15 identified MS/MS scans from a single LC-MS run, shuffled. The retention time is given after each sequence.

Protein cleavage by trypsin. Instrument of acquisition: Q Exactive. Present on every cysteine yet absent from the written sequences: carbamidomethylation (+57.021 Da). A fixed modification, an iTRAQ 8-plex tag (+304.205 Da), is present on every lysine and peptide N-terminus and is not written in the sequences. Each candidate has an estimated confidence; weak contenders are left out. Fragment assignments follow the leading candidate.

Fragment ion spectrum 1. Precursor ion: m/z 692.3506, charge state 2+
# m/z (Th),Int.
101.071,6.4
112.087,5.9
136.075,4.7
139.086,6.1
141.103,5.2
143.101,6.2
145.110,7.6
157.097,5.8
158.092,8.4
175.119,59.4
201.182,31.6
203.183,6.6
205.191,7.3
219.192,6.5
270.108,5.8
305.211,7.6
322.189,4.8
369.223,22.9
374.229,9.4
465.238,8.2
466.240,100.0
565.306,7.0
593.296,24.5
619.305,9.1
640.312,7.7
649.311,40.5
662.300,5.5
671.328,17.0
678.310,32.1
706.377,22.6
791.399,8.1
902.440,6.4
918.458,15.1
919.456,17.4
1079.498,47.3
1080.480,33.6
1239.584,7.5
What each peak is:
* 101.071 = immonium Q
* 112.087 = immonium R-17
* 158.092 = y1-17
* 175.119 = y1
* 270.108 = internal PDG
* 305.211 = tag ion
* 322.189 = y2
* 465.238 = b1
* 466.240 = y4
* 565.306 = a2
* 593.296 = b2
* 678.310 = y6
* 706.377 = b3
* 791.399 = y7
* 902.440 = y8-17
* 918.458 = b5
* 919.456 = y8
Putative peptide: CQLPDGSFR
Assignment confidence: 0.99
Could also be: none
Recorded at 16.3 min

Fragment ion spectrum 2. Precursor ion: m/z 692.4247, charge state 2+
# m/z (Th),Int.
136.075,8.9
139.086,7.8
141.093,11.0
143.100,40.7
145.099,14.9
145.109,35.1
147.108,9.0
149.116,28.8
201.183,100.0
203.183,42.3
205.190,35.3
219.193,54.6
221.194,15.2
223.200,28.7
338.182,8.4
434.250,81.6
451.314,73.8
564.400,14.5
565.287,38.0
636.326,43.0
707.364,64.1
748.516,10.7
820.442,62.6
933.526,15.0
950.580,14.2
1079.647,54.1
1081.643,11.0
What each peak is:
* 434.250 = b1
* 451.314 = y1
* 564.400 = y2
* 565.287 = b2
* 636.326 = b3
* 707.364 = b4
* 748.516 = y4
* 820.442 = b5
* 933.526 = b6
* 950.580 = y6
Putative peptide: EMAALIK
Assignment confidence: 0.99
Could also be: none
Recorded at 33.2 min

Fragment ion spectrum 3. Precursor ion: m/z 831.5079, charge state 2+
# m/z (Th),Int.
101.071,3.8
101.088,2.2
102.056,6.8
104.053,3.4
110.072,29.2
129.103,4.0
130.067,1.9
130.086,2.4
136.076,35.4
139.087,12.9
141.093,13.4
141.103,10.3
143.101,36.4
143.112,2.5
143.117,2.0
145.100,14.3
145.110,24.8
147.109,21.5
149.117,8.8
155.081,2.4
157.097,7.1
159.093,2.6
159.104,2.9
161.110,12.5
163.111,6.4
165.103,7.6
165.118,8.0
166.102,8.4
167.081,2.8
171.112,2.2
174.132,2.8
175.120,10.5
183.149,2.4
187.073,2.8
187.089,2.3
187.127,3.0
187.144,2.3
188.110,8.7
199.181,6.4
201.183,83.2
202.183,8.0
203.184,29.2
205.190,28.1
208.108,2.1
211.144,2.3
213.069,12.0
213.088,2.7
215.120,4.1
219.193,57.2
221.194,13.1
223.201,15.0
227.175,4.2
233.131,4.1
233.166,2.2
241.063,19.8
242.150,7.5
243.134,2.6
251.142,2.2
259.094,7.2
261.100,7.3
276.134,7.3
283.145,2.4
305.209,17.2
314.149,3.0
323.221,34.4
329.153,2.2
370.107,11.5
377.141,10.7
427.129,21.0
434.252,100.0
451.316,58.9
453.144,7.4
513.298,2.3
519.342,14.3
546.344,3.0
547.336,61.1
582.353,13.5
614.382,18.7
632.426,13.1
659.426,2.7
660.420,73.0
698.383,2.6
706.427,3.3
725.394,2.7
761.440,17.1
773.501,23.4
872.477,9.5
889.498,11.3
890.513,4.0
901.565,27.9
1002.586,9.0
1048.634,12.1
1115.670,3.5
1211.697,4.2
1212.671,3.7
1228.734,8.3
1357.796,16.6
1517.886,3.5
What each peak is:
* 101.071 = immonium Q
* 102.056 = immonium E
* 136.076 = immonium Y
* 305.209 = tag ion
* 434.252 = b1
* 451.316 = y1
* 519.342 = a2
* 547.336 = b2
* 614.382 = y2
* 632.426 = a3
* 660.420 = b3
* 761.440 = y3
* 773.501 = b4
* 872.477 = y4-17
* 889.498 = y4
* 901.565 = b5
* 1002.586 = y5
* 1048.634 = b6
* 1115.670 = y6
* 1211.697 = b7
* 1228.734 = y7
Putative peptide: ELLIQFYK
Assignment confidence: 0.99
Could also be: none
Recorded at 54.1 min

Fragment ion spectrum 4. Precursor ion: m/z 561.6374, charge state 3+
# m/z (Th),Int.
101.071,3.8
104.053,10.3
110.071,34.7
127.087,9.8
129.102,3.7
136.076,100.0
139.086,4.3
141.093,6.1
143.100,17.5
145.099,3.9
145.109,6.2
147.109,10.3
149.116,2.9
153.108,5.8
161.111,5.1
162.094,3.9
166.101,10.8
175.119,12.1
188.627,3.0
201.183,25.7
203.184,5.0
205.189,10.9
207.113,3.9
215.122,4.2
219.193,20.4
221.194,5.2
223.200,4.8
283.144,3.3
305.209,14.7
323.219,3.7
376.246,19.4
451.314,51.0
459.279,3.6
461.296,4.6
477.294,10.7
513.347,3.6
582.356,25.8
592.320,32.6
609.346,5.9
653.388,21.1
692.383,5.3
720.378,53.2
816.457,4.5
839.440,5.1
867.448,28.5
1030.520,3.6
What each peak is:
* 101.071 = immonium Q
* 104.053 = immonium M
* 136.076 = immonium Y
* 305.209 = tag ion
* 376.246 = b1
* 451.314 = y1
* 459.279 = b2-18
* 477.294 = b2
* 582.356 = y2
* 592.320 = b3
* 653.388 = y3
* 692.383 = a4
* 720.378 = b4
* 816.457 = y4
* 867.448 = b5
* 1030.520 = b6
Putative peptide: ATDQFYAMK
Assignment confidence: 0.99
Could also be: none
Recorded at 27.1 min

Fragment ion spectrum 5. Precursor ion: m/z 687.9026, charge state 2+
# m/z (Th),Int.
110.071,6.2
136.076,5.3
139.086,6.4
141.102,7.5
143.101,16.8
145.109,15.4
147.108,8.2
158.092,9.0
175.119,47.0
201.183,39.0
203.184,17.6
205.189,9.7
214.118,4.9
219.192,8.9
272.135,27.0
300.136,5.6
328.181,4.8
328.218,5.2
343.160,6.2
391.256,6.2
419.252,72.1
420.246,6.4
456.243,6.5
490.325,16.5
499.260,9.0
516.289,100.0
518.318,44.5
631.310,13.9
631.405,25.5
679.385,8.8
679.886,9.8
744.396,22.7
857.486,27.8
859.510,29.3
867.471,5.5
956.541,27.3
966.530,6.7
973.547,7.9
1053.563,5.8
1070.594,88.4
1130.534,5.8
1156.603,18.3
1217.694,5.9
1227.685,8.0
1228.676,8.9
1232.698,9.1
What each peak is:
* 158.092 = y1-17
* 175.119 = y1
* 272.135 = y2-17
* 343.160 = internal IDN
* 391.256 = a1
* 419.252 = b1
* 420.246 = y7-18^2+
* 456.243 = internal LIDN
* 490.325 = a2
* 499.260 = y4-17
* 516.289 = y4
* 518.318 = b2
* 631.310 = y5
* 631.405 = b3
* 679.385 = prec-17^2+
* 679.886 = prec-17^2+ isotope
* 744.396 = y6
* 857.486 = y7
* 859.510 = b5
* 956.541 = y8
* 973.547 = b6
Putative peptide: NVLIDNINR
Assignment confidence: 0.99
Could also be: none
Recorded at 27.9 min

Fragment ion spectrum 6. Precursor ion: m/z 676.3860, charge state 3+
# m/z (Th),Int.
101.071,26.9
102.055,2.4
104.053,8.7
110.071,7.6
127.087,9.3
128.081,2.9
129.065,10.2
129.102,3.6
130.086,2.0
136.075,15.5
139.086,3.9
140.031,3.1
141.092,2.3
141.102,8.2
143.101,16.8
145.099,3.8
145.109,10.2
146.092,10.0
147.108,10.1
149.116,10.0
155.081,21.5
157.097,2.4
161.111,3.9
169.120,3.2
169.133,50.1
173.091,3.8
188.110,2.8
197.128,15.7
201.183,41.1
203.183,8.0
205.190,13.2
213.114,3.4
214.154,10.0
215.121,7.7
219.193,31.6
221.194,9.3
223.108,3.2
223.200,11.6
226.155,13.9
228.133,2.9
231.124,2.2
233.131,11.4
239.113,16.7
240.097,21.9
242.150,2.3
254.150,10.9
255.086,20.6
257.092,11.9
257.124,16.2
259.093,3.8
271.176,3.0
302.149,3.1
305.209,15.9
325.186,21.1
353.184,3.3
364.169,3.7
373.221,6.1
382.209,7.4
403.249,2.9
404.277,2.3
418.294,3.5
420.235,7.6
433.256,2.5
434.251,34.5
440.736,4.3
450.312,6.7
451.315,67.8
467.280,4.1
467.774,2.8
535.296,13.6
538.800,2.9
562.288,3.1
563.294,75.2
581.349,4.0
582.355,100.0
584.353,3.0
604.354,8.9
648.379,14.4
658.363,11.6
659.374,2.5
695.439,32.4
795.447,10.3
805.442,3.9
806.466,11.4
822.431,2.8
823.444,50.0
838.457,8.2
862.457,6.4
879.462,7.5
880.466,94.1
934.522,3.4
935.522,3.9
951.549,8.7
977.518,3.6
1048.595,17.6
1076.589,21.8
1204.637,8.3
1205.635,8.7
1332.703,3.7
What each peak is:
* 101.071 = immonium Q
* 102.055 = immonium E
* 104.053 = immonium M
* 127.087 = internal GP-28
* 155.081 = internal GP
* 169.133 = internal PV-28
* 197.128 = internal PV
* 214.154 = internal QI-28
* 228.133 = internal VQ
* 242.150 = internal QI
* 254.150 = internal GPV
* 257.124 = internal QQ
* 302.149 = internal FGP
* 305.209 = tag ion
* 325.186 = internal PVQ
* 434.251 = b1
* 451.315 = y1
* 535.296 = a2
* 563.294 = b2
* 582.355 = y2
* 648.379 = a3
* 658.363 = b3-18
* 695.439 = y3
* 795.447 = a4
* 806.466 = y4-17
* 823.444 = b4
* 862.457 = b5-18
* 880.466 = b5
* 934.522 = y5-17
* 935.522 = y5-17 isotope
* 951.549 = y5
* 977.518 = b6
* 1048.595 = a7
* 1076.589 = b7
* 1204.637 = b8
* 1205.635 = b8 isotope
* 1332.703 = b9
Putative peptide: EEIFGPVQQIMK
Assignment confidence: 0.99
Could also be: none
Recorded at 54.5 min

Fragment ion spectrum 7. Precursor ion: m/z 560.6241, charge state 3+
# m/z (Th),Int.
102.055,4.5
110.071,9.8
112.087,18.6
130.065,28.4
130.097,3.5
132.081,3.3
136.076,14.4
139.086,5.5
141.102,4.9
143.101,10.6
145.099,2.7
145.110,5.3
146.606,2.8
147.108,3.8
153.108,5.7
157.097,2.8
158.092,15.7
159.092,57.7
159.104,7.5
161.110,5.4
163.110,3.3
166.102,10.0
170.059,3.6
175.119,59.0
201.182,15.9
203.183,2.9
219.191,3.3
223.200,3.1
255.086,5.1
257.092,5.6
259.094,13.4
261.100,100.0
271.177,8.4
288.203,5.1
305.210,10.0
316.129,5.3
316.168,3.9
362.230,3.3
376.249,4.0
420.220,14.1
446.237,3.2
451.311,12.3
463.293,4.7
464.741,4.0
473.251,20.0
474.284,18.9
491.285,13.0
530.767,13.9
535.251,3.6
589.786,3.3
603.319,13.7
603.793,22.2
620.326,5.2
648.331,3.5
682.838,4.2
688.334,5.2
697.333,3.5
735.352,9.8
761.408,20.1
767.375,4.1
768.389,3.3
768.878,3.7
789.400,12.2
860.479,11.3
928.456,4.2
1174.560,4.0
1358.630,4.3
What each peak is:
* 102.055 = immonium E
* 112.087 = immonium R-17
* 158.092 = y1-17
* 159.092 = immonium W
* 175.119 = y1
* 271.177 = y2-17
* 288.203 = y2
* 305.210 = tag ion
* 316.129 = internal WE
* 446.237 = b4^2+
* 463.293 = a1
* 464.741 = y6-17^2+
* 473.251 = y6^2+
* 474.284 = y3
* 491.285 = b1
* 530.767 = y7^2+
* 603.319 = y4
* 603.793 = b6^2+
* 620.326 = b2
* 688.334 = b7-17^2+
* 735.352 = b3
* 789.400 = y5
Putative peptide: WEDRWEWLR
Assignment confidence: 0.99
Could also be: none
Recorded at 52.0 min

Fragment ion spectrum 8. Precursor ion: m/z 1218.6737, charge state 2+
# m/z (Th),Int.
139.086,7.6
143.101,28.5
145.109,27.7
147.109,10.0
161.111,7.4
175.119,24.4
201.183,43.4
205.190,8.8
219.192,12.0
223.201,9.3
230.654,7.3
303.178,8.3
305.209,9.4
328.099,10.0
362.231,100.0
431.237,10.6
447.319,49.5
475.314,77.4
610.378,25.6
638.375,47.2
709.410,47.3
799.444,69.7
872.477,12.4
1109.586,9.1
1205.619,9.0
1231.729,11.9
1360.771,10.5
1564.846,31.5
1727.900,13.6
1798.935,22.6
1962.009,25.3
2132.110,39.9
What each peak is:
* 175.119 = y1
* 303.178 = y2
* 305.209 = tag ion
* 362.231 = b1
* 431.237 = y3
* 447.319 = a2
* 475.314 = b2
* 610.378 = a3
* 638.375 = b3
* 709.410 = b4
* 799.444 = y7
* 872.477 = b5
* 1205.619 = b8
* 1231.729 = y8
* 1360.771 = y9
* 1564.846 = y11
* 1727.900 = y12
* 1798.935 = y13
* 1962.009 = y14
Putative peptide: GIYAYGFEKPSAIQQR
Assignment confidence: 0.99
Could also be: none
Recorded at 36.0 min

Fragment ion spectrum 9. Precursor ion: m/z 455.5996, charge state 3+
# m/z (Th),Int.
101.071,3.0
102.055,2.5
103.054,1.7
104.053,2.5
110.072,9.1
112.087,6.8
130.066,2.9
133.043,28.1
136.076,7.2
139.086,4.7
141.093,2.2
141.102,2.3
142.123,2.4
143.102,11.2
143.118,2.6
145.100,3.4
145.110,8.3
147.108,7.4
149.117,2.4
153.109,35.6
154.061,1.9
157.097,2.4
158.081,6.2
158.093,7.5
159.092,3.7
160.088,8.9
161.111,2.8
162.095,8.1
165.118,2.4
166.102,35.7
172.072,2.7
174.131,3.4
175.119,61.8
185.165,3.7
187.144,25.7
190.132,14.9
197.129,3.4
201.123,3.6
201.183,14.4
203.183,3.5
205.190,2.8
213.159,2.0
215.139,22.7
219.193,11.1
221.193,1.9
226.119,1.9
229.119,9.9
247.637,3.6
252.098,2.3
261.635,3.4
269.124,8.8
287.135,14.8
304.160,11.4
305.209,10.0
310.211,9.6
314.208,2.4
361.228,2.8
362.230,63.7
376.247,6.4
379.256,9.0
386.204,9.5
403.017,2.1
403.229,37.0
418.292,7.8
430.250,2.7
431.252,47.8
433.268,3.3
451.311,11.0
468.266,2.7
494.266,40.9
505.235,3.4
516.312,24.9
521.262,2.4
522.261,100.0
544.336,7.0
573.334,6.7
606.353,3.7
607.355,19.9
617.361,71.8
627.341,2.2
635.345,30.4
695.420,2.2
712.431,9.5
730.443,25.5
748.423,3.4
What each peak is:
* 102.055 = immonium E
* 112.087 = immonium R-17
* 133.043 = immonium C(cam)
* 158.093 = y1-17
* 175.119 = y1
* 185.165 = internal LV-28
* 187.144 = internal LT-28
* 197.129 = internal LT-18
* 201.123 = internal VE-28
* 213.159 = internal LV
* 215.139 = internal LT
* 229.119 = internal VE
* 287.135 = y2-17
* 304.160 = y2
* 305.209 = tag ion
* 314.208 = internal TLV
* 362.230 = b1
* 386.204 = y3-17
* 403.229 = y3
* 494.266 = a2
* 516.312 = y4
* 522.261 = b2
* 607.355 = a3
* 617.361 = y5
* 635.345 = b3
* 712.431 = y6-18
* 730.443 = y6
* 748.423 = b4
Putative peptide: GCILTLVER
Assignment confidence: 0.99
Could also be: none
Recorded at 46.4 min

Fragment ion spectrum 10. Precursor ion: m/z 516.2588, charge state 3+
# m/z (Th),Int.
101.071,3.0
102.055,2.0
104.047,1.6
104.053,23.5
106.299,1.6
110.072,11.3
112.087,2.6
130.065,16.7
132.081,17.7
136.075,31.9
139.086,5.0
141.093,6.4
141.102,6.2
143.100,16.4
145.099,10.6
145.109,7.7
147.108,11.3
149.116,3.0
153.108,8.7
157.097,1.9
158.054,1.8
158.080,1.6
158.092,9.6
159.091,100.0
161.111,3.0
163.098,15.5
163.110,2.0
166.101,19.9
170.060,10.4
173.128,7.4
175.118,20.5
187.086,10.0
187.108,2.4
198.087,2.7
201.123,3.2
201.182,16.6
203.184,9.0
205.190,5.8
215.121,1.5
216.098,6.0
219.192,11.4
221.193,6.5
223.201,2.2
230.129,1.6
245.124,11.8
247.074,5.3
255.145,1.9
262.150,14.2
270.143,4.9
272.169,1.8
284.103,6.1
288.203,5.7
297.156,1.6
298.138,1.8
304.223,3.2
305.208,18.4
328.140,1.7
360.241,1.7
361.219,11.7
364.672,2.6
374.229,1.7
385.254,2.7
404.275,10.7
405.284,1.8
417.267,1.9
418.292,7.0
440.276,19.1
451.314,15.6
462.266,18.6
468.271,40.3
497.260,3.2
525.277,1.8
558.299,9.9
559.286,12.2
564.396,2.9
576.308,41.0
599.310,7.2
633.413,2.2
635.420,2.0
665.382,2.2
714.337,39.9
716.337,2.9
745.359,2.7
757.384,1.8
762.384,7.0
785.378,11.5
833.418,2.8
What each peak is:
* 104.053 = immonium M
* 112.087 = immonium R-17
* 136.075 = immonium Y
* 158.092 = y1-17
* 159.091 = immonium W
* 173.128 = internal TV-28
* 175.118 = y1
* 187.108 = internal VS
* 198.087 = internal NT-18
* 201.123 = internal TV
* 216.098 = internal NT
* 245.124 = y2-17
* 247.074 = internal MD
* 262.150 = y2
* 361.219 = y3
* 440.276 = a1
* 462.266 = y4
* 468.271 = b1
* 558.299 = y5-18
* 559.286 = y5-17
* 576.308 = y5
* 599.310 = b2
* 714.337 = b3
* 745.359 = y6-17
* 757.384 = a4
* 762.384 = y6
* 785.378 = b4
* 833.418 = y7
Putative peptide: YMDAWNTVSR
Assignment confidence: 0.99
Could also be: none
Recorded at 39.5 min

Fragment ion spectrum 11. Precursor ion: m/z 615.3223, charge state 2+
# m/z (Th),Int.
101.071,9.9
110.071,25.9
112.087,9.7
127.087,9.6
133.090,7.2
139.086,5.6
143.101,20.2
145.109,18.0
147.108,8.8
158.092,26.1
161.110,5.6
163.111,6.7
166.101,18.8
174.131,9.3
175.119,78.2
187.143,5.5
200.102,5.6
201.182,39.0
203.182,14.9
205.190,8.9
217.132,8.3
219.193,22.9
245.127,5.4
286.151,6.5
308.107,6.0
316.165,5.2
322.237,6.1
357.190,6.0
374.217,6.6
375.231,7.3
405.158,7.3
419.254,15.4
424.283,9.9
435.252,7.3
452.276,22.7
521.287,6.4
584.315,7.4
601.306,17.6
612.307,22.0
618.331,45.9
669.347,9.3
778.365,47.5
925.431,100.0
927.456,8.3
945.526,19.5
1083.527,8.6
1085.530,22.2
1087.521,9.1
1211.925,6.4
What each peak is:
* 101.071 = immonium Q
* 112.087 = immonium R-17
* 158.092 = y1-17
* 175.119 = y1
* 286.151 = y2-17
* 316.165 = internal PFA
* 357.190 = y3-17
* 374.217 = y3
* 405.158 = internal CPF
* 424.283 = a1
* 452.276 = b1
* 521.287 = y4
* 584.315 = a2
* 601.306 = y5-17
* 612.307 = b2
* 618.331 = y5
* 778.365 = y6
* 927.456 = b5
Putative peptide: FCPFAQR
Assignment confidence: 0.99
Could also be: none
Recorded at 27.1 min

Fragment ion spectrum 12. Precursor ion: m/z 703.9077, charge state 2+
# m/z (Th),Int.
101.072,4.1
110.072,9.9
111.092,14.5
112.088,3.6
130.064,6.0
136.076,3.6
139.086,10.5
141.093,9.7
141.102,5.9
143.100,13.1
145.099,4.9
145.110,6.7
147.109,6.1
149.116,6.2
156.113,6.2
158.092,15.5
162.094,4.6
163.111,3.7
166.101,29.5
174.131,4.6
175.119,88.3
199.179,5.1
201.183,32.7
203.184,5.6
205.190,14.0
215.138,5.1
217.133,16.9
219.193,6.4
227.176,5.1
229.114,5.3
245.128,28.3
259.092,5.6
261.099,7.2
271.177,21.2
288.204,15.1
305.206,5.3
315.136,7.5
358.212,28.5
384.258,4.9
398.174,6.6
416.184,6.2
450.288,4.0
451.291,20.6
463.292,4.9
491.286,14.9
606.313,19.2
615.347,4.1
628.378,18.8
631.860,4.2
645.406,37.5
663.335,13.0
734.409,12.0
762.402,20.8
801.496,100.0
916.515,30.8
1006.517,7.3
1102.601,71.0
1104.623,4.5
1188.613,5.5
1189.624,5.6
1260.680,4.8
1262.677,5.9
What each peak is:
* 112.088 = immonium R-17
* 158.092 = y1-17
* 175.119 = y1
* 199.179 = internal IL-28
* 217.133 = internal PF-28
* 227.176 = internal IL
* 245.128 = internal PF
* 271.177 = y2-17
* 288.204 = y2
* 358.212 = internal PFI
* 384.258 = y3-17
* 463.292 = a1
* 491.286 = b1
* 606.313 = b2
* 628.378 = y5-17
* 645.406 = y5
* 663.335 = b3
* 734.409 = a4
* 762.402 = b4
* 801.496 = y7
* 916.515 = y8
* 1006.517 = b6
Putative peptide: WDGVPFILR
Assignment confidence: 0.99
Could also be: none
Recorded at 56.2 min

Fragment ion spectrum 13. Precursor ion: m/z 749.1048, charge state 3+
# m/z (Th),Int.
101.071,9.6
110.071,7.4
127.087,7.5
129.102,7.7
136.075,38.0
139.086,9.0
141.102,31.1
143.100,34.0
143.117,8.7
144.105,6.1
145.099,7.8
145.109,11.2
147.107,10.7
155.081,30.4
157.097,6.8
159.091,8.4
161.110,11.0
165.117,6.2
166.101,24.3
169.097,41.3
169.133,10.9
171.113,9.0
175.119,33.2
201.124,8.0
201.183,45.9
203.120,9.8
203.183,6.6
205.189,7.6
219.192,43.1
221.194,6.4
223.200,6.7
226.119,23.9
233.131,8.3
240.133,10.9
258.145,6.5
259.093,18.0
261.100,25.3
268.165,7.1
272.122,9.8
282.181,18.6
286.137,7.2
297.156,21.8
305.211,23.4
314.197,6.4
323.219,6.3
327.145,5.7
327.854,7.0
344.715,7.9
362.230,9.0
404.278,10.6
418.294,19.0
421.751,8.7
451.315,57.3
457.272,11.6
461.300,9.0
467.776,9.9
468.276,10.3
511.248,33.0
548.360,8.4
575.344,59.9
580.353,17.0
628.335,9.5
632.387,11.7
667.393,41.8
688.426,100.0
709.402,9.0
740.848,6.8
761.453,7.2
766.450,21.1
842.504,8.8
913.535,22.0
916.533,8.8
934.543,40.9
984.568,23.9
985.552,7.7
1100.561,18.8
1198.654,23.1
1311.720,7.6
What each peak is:
* 226.119 = internal PGA
* 240.133 = internal AVS-18
* 258.145 = internal AVS
* 268.165 = internal LPG
* 282.181 = internal LPA
* 286.137 = internal AVD
* 297.156 = internal PGAA
* 305.211 = tag ion
* 362.230 = b1
* 451.315 = y1
* 461.300 = b2
* 467.776 = y6^2+
* 468.276 = y6^2+ isotope
* 511.248 = internal PGAAVD
* 575.344 = b3
* 580.353 = y2
* 667.393 = y3
* 688.426 = b4
* 766.450 = y4
* 842.504 = b6
* 913.535 = b7
* 916.533 = y6-18
* 934.543 = y6
* 984.568 = b8
* 1198.654 = b10
Putative peptide: GVNLPGAAVDLPAVSEK
Assignment confidence: 0.99
Could also be: none
Recorded at 45.1 min

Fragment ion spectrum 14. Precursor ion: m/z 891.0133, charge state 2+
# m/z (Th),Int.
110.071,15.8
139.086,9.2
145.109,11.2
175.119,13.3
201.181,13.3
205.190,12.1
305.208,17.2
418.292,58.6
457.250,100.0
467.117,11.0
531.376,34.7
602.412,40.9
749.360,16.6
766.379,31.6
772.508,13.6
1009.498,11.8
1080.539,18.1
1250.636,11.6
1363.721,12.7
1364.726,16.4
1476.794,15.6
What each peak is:
* 175.119 = y1
* 305.208 = tag ion
* 418.292 = b1
* 457.250 = y4
* 531.376 = b2
* 602.412 = b3
* 749.360 = y7-17
* 766.379 = y7
* 772.508 = b5
* 1009.498 = y10
* 1080.539 = y11
* 1250.636 = y13
* 1363.721 = y14
* 1364.726 = y14 isotope
Putative peptide: LLAVAATAPPDAPNR
Assignment confidence: 0.99
Could also be: none
Recorded at 42.1 min

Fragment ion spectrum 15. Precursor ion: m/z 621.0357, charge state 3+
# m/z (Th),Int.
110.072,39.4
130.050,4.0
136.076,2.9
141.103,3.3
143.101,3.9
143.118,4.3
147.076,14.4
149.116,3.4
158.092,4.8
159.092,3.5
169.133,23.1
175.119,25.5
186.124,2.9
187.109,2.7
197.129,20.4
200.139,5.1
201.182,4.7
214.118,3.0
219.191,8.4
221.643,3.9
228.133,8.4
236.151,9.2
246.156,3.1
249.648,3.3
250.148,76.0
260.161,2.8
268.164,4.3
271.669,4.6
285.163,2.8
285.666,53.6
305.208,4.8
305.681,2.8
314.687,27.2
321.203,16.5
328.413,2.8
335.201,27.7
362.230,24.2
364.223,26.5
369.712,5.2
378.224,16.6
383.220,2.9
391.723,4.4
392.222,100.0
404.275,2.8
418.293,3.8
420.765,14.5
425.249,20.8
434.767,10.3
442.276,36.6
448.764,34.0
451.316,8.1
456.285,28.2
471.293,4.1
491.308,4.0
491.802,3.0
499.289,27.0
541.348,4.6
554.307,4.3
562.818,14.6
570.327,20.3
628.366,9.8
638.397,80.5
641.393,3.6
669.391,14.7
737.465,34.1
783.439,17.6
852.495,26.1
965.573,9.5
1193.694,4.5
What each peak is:
* 110.072 = immonium H
* 158.092 = y1-17
* 169.133 = internal VP-28
* 175.119 = y1
* 186.124 = internal VN-28
* 197.129 = internal VP
* 200.139 = internal NL-28
* 214.118 = internal VN
* 221.643 = y4^2+
* 228.133 = internal NL
* 246.156 = y2
* 250.148 = b2^2+
* 268.164 = internal PVA
* 285.666 = b3^2+
* 305.208 = tag ion
* 335.201 = b4^2+
* 362.230 = b1
* 383.220 = b5-18^2+
* 392.222 = b5^2+
* 425.249 = y4-17
* 442.276 = y4
* 448.764 = b6^2+
* 471.293 = a2
* 499.289 = b2
* 541.348 = y5
* 554.307 = b8-17^2+
* 562.818 = b8^2+
* 570.327 = b3
* 638.397 = y6
* 669.391 = b4
* 737.465 = y7
* 783.439 = b5
* 852.495 = y8
* 965.573 = y9
Putative peptide: GHAVNLLDVPVPVAR
Assignment confidence: 0.99
Could also be: none
Recorded at 43.6 min